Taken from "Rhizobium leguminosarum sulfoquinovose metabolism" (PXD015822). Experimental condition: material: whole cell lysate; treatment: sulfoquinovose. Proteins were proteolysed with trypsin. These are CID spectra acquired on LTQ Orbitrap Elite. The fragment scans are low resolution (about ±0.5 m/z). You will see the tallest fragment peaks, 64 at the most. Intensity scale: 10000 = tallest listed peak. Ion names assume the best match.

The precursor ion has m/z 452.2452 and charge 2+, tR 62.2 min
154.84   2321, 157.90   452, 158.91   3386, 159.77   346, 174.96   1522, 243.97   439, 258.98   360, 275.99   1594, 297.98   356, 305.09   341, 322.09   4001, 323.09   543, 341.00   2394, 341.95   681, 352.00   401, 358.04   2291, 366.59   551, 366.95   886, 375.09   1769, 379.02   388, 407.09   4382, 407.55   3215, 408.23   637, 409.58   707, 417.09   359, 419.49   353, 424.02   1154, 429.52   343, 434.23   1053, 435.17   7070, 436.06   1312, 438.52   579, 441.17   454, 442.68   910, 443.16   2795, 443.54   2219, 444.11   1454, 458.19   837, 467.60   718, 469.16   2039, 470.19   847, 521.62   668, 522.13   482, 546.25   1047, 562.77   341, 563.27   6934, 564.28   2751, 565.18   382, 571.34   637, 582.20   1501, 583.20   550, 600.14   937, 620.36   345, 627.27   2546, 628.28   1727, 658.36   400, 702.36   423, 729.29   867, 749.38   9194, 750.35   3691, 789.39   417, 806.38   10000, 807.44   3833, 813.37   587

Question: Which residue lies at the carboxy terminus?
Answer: The residue is arginine (R).

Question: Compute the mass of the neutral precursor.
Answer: That works out to 902.476 Da: (m/z − 1.00728) × 2.

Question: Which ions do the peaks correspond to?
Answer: 174.96 y1; 322.09 y2; 435.17 y3; 563.27 y4; 749.38 y5; 375.09 y5 2+; 806.38 y6; 341.00 b3; 469.16 b4; 582.20 b5; 729.29 b6; 157.90 y1-NH3; 305.09 y2-NH3; 417.09 y3-H2O; 546.25 y4-NH3; 789.39 y6-NH3; 441.17 a4; 443.16 precursor-H2O 2+; 158.91 imm. W; 436.06 y3 isotope; 470.19 b4 isotope; 564.28 y4 isotope; 583.20 b5 isotope; 750.35 y5 isotope; 807.44 y6 isotope

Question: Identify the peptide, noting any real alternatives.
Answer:
1. PGWQLFR [very high, 99%]